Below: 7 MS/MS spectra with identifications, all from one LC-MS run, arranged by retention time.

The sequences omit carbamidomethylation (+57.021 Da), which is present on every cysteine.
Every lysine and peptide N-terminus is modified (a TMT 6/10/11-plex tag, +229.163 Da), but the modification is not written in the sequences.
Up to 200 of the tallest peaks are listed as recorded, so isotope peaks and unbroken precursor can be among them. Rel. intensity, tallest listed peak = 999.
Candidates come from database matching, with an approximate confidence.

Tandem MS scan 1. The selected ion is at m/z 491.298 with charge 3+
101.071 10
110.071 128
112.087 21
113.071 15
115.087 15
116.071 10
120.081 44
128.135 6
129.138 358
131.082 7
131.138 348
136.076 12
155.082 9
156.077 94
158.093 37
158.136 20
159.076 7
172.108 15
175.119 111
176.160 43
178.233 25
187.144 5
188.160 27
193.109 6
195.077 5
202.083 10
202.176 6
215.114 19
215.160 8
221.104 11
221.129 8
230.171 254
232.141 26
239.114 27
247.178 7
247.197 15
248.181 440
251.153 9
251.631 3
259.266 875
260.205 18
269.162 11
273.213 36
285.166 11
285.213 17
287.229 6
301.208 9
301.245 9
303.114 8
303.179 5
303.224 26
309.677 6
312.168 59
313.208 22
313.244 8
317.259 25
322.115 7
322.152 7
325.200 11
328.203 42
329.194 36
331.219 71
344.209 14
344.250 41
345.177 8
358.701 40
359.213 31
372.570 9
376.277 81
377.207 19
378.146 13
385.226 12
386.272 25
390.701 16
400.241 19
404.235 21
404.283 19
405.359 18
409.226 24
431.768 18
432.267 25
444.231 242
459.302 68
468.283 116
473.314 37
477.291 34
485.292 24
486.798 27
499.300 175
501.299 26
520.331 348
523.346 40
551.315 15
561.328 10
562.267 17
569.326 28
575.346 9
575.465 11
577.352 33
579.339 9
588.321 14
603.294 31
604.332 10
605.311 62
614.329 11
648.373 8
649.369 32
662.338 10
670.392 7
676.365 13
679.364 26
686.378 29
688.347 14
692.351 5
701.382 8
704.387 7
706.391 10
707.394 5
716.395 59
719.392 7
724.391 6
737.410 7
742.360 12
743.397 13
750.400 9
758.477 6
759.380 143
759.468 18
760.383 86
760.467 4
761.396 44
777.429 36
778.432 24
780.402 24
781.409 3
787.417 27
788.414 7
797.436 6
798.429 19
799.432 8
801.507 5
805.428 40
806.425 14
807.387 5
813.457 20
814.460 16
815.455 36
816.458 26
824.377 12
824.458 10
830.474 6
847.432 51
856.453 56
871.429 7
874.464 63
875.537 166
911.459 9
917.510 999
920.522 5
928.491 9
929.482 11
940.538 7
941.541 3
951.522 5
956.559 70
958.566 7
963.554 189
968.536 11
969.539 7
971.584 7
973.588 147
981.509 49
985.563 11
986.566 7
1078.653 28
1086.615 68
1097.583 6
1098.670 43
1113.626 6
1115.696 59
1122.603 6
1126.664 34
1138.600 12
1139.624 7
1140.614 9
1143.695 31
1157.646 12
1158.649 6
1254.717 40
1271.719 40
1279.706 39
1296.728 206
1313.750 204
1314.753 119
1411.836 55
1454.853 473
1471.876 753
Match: RDKDGIPGR - 0.90
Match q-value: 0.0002 | Order not fixed by the main ion series: G5-I6
Peak labels:
112.087	Imm-R-NH3
128.135	reporter ion
129.138	reporter ion
131.138	reporter ion
158.093	y1-NH3
175.119	y1
215.114	y2-NH3
230.171	whole tag
232.141	y2
251.153	b2++
312.168	y3-NH3
329.194	y3
386.272	b1
477.291	y7-H2O++
485.292	prec-H2O+++
499.300	y5
501.299	b2
614.329	y6
956.559	b4-NH3
971.584	y7
973.588	b4
1086.615	y8
1115.696	a6
1126.664	b6-NH3
1143.695	b6
1471.876	prec

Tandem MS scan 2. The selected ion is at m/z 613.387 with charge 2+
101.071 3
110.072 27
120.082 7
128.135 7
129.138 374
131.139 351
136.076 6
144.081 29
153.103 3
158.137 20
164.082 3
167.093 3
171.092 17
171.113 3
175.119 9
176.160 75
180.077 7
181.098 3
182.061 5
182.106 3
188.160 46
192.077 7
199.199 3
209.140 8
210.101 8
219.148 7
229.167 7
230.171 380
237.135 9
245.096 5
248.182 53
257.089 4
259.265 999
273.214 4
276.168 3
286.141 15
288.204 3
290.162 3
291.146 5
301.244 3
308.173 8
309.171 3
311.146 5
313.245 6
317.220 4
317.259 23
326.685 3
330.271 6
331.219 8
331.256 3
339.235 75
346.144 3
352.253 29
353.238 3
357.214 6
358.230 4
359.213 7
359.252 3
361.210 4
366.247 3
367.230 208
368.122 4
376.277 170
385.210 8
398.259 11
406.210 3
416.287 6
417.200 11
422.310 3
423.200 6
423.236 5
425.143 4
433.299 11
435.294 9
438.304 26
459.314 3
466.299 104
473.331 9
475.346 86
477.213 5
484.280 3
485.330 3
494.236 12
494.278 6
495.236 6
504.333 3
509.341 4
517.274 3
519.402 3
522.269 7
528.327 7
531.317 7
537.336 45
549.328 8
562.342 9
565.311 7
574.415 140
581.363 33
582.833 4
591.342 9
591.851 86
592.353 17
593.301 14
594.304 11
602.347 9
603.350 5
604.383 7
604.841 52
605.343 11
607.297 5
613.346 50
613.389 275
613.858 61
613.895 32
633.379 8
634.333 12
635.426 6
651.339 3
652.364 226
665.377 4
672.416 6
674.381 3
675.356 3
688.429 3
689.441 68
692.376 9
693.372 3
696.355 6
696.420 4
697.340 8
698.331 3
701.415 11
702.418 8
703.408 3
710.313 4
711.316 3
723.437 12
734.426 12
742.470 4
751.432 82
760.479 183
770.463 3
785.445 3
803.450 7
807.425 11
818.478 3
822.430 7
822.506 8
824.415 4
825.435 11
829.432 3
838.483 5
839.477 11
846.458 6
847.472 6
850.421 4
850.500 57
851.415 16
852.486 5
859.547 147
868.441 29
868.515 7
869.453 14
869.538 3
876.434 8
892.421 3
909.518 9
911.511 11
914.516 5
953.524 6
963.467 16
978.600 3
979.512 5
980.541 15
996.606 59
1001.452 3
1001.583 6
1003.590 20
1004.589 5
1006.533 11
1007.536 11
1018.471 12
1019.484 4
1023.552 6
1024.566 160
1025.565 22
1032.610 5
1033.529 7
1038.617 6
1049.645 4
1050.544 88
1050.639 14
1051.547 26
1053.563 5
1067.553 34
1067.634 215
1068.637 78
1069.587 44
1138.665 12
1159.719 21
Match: HVADVVK - 0.99
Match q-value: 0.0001 | Order not fixed by the main ion series: none
Peak labels:
110.072	Imm-H
128.135	reporter ion
129.138	reporter ion
131.139	reporter ion
230.171	whole tag
286.141	internal VAD
326.685	b4++
339.235	a1
359.252	y1-NH3
367.230	b1
376.277	y1
385.210	internal VADV
438.304	a2
466.299	b2
475.346	y2
509.341	a3
537.336	b3
574.415	y3
604.383	prec-H2O++
613.389	prec++
613.895	prec++ M+1
652.364	b4
672.416	y4-NH3
689.441	y4
723.437	a5
742.470	y5-H2O
751.432	b5
760.479	y5
822.506	a6
850.500	b6
859.547	y6

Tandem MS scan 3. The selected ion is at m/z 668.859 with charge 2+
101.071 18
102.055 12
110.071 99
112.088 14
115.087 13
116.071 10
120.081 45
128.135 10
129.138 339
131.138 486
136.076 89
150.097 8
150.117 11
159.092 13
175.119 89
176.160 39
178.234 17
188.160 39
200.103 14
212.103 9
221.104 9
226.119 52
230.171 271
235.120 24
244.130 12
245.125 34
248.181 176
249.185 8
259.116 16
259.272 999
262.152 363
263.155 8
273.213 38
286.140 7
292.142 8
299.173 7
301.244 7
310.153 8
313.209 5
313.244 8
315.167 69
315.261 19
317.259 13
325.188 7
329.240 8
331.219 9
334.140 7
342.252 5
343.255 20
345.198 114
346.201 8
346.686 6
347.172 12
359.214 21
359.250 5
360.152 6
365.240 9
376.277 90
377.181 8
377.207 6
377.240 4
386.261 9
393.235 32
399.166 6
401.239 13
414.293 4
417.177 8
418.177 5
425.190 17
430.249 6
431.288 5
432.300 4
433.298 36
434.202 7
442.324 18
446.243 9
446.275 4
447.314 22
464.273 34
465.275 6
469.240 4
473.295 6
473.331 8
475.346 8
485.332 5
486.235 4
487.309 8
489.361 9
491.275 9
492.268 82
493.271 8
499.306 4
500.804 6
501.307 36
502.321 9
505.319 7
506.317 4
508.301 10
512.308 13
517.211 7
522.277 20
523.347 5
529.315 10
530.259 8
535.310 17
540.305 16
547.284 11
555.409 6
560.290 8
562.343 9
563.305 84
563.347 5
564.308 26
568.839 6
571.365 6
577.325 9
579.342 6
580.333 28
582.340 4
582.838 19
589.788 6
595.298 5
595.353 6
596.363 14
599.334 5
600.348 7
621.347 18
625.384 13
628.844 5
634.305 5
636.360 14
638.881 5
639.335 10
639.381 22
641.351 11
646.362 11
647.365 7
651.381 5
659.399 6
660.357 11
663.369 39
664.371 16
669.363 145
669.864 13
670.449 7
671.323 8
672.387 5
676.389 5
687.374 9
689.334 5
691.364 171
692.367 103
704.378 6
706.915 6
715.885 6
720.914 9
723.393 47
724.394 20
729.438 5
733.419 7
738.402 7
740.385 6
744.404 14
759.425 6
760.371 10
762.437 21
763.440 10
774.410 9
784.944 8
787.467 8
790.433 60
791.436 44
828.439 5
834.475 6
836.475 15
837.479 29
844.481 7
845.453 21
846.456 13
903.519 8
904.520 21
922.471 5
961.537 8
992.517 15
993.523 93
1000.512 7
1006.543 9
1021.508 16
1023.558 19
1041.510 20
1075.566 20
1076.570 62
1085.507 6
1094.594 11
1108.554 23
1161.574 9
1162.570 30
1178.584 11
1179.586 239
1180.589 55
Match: DFAQVLGDSR - 0.99
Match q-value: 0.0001 | Order not fixed by the main ion series: none
Peak labels:
101.071	Imm-Q
112.088	Imm-R-NH3
120.081	Imm-F
128.135	reporter ion
129.138	reporter ion
131.138	reporter ion
175.119	y1
230.171	whole tag
245.125	y2-NH3
262.152	y2
263.155	y2 M+1
286.140	internal LGD
299.173	internal AQV
315.167	y6-NH3++
345.198	b1
346.201	b1 M+1
347.172	internal FAQ
360.152	y3-NH3
377.181	y3
417.177	y4-NH3
418.177	y4-NH3 M+1
434.202	y4
446.243	internal FAQV
464.273	a2
465.275	a2 M+1
492.268	b2
493.271	b2 M+1
530.259	y5-NH3
535.310	a3
547.284	y5
563.305	b3
564.308	b3 M+1
663.369	a4
664.371	a4 M+1
691.364	b4
692.367	b4 M+1
762.437	a5
763.440	a5 M+1
774.410	y7
790.433	b5
791.436	b5 M+1
845.453	y8
846.456	y8 M+1
903.519	b6
992.517	y9
1075.566	b8

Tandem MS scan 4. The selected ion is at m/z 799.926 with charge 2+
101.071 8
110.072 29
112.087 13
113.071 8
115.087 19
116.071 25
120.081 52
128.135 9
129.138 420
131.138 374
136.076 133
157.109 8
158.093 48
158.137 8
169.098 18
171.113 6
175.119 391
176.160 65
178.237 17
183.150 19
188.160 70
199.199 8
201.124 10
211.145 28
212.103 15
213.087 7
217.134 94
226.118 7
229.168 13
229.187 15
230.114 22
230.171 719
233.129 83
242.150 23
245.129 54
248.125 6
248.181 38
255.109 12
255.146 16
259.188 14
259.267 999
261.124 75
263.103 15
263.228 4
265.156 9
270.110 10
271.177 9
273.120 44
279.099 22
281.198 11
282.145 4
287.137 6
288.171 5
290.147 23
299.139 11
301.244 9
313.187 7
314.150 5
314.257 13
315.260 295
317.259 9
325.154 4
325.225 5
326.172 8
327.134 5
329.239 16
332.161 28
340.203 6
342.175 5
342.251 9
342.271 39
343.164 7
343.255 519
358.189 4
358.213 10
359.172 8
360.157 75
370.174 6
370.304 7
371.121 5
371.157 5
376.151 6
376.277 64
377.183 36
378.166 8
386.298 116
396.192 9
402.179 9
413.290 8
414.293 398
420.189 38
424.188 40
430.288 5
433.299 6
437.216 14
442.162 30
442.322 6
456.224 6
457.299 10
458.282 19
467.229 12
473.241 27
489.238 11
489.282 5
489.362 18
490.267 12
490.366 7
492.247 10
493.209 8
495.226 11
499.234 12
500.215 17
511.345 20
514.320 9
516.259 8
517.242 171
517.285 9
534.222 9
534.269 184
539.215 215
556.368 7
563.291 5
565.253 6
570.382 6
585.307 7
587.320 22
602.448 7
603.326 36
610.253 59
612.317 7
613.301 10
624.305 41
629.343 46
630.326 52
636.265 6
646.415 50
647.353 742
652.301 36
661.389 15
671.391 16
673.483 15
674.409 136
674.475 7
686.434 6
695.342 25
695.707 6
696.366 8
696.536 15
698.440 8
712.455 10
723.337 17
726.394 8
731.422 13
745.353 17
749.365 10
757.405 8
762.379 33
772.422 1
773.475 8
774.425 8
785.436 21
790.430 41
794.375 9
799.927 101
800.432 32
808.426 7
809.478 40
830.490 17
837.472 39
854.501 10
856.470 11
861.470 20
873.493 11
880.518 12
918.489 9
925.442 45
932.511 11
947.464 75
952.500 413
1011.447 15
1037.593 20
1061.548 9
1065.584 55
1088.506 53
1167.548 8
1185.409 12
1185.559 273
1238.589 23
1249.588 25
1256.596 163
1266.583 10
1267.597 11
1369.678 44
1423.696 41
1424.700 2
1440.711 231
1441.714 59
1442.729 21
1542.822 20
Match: LAPYYDLPFDR - 0.99
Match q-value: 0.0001 | Order not fixed by the main ion series: none
Peak labels:
112.087	Imm-R-NH3
120.081	Imm-F
128.135	reporter ion
129.138	reporter ion
131.138	reporter ion
136.076	Imm-Y
157.109	y1-H2O
158.093	y1-NH3
169.098	internal AP
175.119	y1
183.150	internal LP-CO
211.145	internal LP
217.134	internal PF-CO
230.171	whole tag
233.129	internal PY-CO
245.129	internal PF
261.124	internal PY
263.103	internal FD
273.120	y2-NH3
279.099	internal YD
290.147	y2
299.139	internal YY-CO
315.260	a1
326.172	internal DLP
327.134	internal YY
332.161	internal APY
343.255	b1
358.213	internal LPF
360.157	internal PFD
386.298	a2
414.293	b2
420.189	y3-NH3
424.188	internal PYY
437.216	y3
442.162	internal YYD
473.241	internal DLPF
489.238	internal YDLP
495.226	internal APYY
511.345	b3
516.259	y4-H2O
517.242	y4-NH3
534.269	y4
539.215	internal PYYD
629.343	y5-H2O
630.326	y5-NH3
646.415	a4
647.353	y5
652.301	internal PYYDL
674.409	b4
745.353	y6-NH3
762.379	y6
799.927	prec++
800.432	prec++ M+1
809.478	a5
837.472	b5
925.442	y7
952.500	b6
1037.593	a7
1065.584	b7
1088.506	y8
1167.548	y9-H2O
1185.559	y9
1238.589	y10-H2O
1256.596	y10

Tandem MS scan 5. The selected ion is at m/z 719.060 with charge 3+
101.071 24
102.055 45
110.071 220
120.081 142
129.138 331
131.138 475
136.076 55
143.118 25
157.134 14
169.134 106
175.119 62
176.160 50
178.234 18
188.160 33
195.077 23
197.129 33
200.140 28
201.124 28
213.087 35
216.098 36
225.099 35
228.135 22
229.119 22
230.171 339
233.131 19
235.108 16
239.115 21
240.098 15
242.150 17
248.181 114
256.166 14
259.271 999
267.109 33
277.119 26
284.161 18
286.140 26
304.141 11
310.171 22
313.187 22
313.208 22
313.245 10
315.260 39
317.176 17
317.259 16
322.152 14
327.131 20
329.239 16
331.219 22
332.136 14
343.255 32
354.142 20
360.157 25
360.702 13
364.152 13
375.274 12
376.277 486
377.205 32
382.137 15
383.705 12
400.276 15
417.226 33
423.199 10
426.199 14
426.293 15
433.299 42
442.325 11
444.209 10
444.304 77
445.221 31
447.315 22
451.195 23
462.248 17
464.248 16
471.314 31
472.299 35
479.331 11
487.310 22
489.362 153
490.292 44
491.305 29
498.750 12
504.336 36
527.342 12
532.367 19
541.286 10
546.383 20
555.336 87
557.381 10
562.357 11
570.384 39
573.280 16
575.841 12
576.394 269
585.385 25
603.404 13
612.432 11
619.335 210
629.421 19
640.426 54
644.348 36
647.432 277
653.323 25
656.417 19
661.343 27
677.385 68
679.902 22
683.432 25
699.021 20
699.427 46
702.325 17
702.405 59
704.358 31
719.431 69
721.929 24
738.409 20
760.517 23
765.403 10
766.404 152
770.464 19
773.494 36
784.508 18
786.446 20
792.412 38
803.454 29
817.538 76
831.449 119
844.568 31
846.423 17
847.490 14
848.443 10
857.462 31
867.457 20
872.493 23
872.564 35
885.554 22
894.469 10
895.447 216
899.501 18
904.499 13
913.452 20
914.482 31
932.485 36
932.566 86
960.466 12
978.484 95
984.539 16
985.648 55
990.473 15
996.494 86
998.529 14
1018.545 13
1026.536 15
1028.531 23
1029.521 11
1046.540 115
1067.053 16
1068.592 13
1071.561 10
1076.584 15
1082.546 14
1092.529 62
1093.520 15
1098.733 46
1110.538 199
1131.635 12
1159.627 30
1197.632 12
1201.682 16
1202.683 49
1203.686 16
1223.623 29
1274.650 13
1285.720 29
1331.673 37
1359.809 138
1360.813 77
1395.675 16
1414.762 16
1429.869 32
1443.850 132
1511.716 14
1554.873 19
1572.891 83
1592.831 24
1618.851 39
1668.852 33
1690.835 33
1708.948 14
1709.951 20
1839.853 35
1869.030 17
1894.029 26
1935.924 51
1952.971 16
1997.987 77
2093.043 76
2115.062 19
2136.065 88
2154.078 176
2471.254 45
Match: M(+15.99)LEFETNIDGLASIK - 0.99
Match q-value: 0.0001 | Order not fixed by the main ion series: none
Peak labels:
102.055	Imm-E
120.081	Imm-F
129.138	reporter ion
131.138	reporter ion
230.171	whole tag
242.150	internal GLA
286.140	internal IDG
376.277	y1
377.205	b1
426.293	b2-CH4SO
444.209	internal TNID
489.362	y2
490.292	b2
555.336	b3-CH4SO
576.394	y3
619.335	b3
629.421	y4-H2O
647.432	y4
702.405	b4-CH4SO
738.409	a4
760.517	y5
766.404	b4
817.538	y6
831.449	b5-CH4SO
867.457	a5
895.447	b5
932.566	y7
978.484	b6-H2O
996.494	b6
1046.540	b7-CH4SO
1082.546	a7
1092.529	b7-H2O
1110.538	b7
1159.627	b8-CH4SO
1223.623	b8
1274.650	b9-CH4SO
1331.673	b10-CH4SO
1395.675	b10

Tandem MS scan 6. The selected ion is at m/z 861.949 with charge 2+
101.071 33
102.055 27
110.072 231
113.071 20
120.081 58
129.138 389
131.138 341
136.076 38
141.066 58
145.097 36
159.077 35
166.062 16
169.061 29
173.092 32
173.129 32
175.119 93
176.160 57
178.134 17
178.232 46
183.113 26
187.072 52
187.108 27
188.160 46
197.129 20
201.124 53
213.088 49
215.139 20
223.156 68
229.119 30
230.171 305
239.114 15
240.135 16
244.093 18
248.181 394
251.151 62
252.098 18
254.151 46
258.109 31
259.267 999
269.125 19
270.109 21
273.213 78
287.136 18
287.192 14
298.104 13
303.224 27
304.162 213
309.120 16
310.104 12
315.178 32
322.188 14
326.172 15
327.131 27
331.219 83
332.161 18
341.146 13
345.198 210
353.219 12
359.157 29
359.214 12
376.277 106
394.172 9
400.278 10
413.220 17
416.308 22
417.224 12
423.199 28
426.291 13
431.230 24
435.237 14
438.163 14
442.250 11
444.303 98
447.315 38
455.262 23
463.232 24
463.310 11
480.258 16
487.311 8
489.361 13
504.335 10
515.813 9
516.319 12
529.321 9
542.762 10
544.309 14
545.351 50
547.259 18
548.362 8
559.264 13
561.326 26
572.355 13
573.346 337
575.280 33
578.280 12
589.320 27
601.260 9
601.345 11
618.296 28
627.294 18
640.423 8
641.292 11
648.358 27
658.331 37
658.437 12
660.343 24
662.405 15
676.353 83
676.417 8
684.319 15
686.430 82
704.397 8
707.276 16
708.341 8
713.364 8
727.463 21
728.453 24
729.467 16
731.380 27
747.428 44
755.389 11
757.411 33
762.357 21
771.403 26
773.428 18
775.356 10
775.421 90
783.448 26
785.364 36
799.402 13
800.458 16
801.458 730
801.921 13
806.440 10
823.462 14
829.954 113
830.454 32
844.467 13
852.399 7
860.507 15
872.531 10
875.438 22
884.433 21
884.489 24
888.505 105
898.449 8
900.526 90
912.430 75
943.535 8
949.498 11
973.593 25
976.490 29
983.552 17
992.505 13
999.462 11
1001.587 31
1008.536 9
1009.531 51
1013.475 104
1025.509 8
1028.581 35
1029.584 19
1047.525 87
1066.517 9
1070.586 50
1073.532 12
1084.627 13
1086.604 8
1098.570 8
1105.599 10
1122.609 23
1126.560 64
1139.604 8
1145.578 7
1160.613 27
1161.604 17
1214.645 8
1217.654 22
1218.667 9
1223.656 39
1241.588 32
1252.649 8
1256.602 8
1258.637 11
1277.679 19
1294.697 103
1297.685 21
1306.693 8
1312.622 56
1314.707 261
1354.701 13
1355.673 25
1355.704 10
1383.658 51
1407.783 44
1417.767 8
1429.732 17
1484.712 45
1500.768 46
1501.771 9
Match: DPFSVLIM(+15.99)GVDER - 0.90
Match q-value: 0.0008 | Order not fixed by the main ion series: G9-D11
Peak labels:
102.055	Imm-E
120.081	Imm-F
129.138	reporter ion
131.138	reporter ion
175.119	y1
230.171	whole tag
287.136	y2-NH3
304.162	y2
345.198	b1
442.250	b2
561.326	a3
575.280	y5
589.320	b3
648.358	a4
676.353	b4
747.428	a5
757.411	b5-H2O
771.403	y7-CH4SO
775.421	b5
829.954	prec-CH4SO++
830.454	prec-CH4SO++ M+1
860.507	a6
884.489	y8-CH4SO
888.505	b6
973.593	a7
983.552	y9-CH4SO
1001.587	b7
1070.586	y10-CH4SO
1084.627	b8-CH4SO
1217.654	y11-CH4SO
1218.667	y11-CH4SO M+1
1314.707	y12-CH4SO

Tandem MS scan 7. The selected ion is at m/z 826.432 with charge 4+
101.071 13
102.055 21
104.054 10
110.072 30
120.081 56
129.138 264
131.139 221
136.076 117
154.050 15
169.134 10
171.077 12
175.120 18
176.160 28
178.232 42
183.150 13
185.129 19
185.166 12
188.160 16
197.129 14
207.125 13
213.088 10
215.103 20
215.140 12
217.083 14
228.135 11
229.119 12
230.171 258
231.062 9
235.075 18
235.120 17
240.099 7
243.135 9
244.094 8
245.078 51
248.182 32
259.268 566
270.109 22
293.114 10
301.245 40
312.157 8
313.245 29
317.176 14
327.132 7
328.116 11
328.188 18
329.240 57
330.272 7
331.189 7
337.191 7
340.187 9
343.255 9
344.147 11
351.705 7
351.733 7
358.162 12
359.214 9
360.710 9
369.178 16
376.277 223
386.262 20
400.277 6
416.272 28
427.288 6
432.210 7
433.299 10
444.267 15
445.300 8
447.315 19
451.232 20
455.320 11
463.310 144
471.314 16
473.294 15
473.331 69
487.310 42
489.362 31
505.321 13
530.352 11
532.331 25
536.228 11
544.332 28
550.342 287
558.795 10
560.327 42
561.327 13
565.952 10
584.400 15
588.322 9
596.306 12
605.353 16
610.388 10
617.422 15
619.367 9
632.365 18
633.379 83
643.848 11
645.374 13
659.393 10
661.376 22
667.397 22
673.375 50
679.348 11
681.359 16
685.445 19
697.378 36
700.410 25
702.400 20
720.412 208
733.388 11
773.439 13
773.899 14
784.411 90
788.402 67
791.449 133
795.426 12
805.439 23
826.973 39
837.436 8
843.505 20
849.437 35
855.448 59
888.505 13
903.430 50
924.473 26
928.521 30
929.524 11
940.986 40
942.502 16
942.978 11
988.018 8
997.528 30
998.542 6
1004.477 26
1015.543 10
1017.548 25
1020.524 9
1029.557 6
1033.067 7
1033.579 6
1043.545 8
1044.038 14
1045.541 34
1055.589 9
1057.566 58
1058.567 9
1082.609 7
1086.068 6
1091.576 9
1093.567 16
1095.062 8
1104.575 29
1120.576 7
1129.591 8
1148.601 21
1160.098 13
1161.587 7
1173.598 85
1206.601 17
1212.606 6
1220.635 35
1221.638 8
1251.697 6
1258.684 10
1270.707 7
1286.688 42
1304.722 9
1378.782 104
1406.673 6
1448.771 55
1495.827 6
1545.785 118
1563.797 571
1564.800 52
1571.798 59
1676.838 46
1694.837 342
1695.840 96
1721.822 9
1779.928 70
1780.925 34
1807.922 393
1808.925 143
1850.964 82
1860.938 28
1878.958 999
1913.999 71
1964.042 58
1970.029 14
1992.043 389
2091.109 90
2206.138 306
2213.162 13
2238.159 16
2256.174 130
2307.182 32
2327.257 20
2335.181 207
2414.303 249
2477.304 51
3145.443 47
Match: VSAGEDDTSKDMLALVDELASM(+15.99)SSK - 0.99
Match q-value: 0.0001 | Order not fixed by the main ion series: S9-K10
Peak labels:
102.055	Imm-E
104.054	Imm-M
129.138	reporter ion
131.139	reporter ion
185.129	internal LA
215.103	internal VD
215.140	internal EL-CO
217.083	internal DT
230.171	whole tag
231.062	internal DD
235.075	internal SM(+15.99)
243.135	internal EL
245.078	internal ED
301.245	a1
328.188	internal LVD
329.240	b1
340.187	y4-H2O++
344.147	internal VDE
358.162	internal DEL
376.277	y1
416.272	b2
445.300	y2-H2O
463.310	y2
473.294	internal KD
487.310	b3
532.331	y3-H2O
544.332	b4
550.342	y3
560.327	internal SKD
561.327	internal SKD M+1
633.379	y4-CH4SO
661.376	internal DTSK
673.375	b5
697.378	y4
720.412	y5-CH4SO
784.411	y5
788.402	b6
791.449	y6-CH4SO
837.436	y6-H2O
855.448	y6
903.430	b7
988.018	b15-NH3++
1004.477	b8
1033.579	y8-CH4SO
1095.062	b17-NH3++
1148.601	y9-CH4SO
1212.606	y9
1448.771	b10
1545.785	b11-H2O
1563.797	b11
1564.800	b11 M+1
1676.838	b12-H2O
1694.837	b12
1695.840	b12 M+1
1779.928	a13
1780.925	a13 M+1
1807.922	b13
1808.925	b13 M+1
1850.964	a14
1860.938	b14-H2O
1878.958	b14
1964.042	a15
1992.043	b15
2091.109	b16
2206.138	b17
2307.182	a18
2335.181	b18

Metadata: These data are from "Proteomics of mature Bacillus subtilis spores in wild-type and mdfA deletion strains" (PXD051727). Sample origin: Bacillus subtilis PY79. Sample conditions: strain: PY79; material: mature spores; extract: high pH reversed-phase peptide fraction; fraction: 4. Digest: trypsin. The instrument used was Orbitrap Fusion.